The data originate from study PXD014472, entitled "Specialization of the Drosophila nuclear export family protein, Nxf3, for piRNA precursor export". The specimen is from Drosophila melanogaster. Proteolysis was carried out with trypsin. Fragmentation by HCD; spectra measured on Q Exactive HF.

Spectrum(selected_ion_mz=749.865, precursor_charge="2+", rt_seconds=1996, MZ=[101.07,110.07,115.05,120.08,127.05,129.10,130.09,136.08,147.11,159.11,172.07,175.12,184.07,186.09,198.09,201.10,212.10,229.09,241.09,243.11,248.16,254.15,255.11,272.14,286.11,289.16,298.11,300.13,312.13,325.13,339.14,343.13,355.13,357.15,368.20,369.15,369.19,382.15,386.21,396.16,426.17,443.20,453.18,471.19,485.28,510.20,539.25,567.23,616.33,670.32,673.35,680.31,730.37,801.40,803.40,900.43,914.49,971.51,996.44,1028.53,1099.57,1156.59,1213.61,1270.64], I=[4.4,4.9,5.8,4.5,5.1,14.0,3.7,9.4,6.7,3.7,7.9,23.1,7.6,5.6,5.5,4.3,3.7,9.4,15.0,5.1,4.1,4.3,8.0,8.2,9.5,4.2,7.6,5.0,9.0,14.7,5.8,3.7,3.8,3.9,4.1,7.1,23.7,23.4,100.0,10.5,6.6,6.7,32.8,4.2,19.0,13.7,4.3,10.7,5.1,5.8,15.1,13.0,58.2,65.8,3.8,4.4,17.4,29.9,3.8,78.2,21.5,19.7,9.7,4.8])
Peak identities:
- 386.21: y3
- 1028.53: y11
- 801.40: y8
- 730.37: y7
- 453.18: b8-H2O
- 971.51: y10
- 369.19: y3-NH3
- 382.15: b7-H2O
- 175.12: y1
- 1099.57: y12
- 1156.59: y13
- 485.28: y4
- 914.49: y9
- 673.35: y6
- 325.13: b6-H2O
- 510.20: b9-H2O
- 680.31: b11-H2O
- 567.23: b10-H2O
- 1213.61: y14
- 286.11: b5
- 229.09: b4
- 272.14: y2-NH3
- 172.07: b3
- 443.20: a8
- 115.05: b2
- 186.09: internal GGA
- 243.11: internal GGGA
- 616.33: y5
- 1270.64: y15
- 201.10: a4
- 471.19: b8
- 289.16: y2
- 368.20: y3-H2O
- 996.44: b15-H2O
- 343.13: b6
- 212.10: internal PN
Putative IDs: {"GGGGGGGAGGLAGGMVPNR": "secure, 99%"}
PTMs: none | Elemental formula: C59H99N23O21S | Intensity explained: 79% | Bond coverage: 17 of 18 | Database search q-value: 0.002 | Source protein: RNA helicase (DmRH5, Q8MZI3) | Protein positions: 12-30 | Organism: Drosophila melanogaster